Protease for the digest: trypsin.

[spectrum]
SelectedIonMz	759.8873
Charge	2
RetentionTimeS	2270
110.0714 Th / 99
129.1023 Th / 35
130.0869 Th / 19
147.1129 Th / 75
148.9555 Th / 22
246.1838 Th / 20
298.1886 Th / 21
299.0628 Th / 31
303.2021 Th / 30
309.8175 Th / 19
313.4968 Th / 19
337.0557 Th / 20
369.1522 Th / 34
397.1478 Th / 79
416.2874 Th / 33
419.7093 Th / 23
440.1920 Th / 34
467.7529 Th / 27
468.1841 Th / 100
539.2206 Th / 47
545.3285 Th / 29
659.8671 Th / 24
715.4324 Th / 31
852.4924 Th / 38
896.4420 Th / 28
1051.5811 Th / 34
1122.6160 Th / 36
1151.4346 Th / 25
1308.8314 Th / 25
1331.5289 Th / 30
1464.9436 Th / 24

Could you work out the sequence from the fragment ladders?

The neutral mass is 1517.760 Da for the 2+ precursor at m/z 759.8873.

y ladder as read from the C-terminus, with water plus a proton (19.018) as the base:
y1 147.1129: +128.0951 = K
y2 246.1838: +99.0709 = V
y3 303.2021: +57.0183 = G
y4 416.2874: +113.0853 = L/I
y5 545.3285: +129.0411 = E
y7 715.4324: +170.1039 = possibly A + V, or G + L/I
y8 852.4924: +137.0600 = H
y10 1051.5811: +199.0887 = possibly A + Q
y11 1122.6160: +71.0349 = A
How far from the last y ion to MH+? 396.15 = an unread stretch

We read the b series from the N-terminus, starting from a proton (1.007):
b? 397.1478: +396.1405 = an unread stretch
b? 468.1841: +71.0363 = A
b? 539.2206: +71.0365 = A

Across the two ladders, b 539.2206 to the complement of y 852.4924: 128.06 = Q

Combined: [396.1405 Da]AAQH[170.1039 Da]ELGVK. These steps give only the mass of each gap. L is written for L/I.

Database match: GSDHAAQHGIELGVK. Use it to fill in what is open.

396.1405 Da is GSDH, whose residues add up to 396.139.
170.1039 Da is GI, whose residues add up to 170.106.
Its calculated mass is 1517.759 Da, and the precursor gives 1517.760.

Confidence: firm, 99%
Fragment assignments:
147.1129 → y1
246.1838 → y2
303.2021 → y3
416.2874 → y4
545.3285 → y5
715.4324 → y7
852.4924 → y8
1051.5811 → y10
1122.6160 → y11
397.1478 → b4
468.1841 → b5
539.2206 → b6
129.1023 → y1-H2O
130.0869 → y1-NH3
369.1522 → a4
110.0714 → Imm-H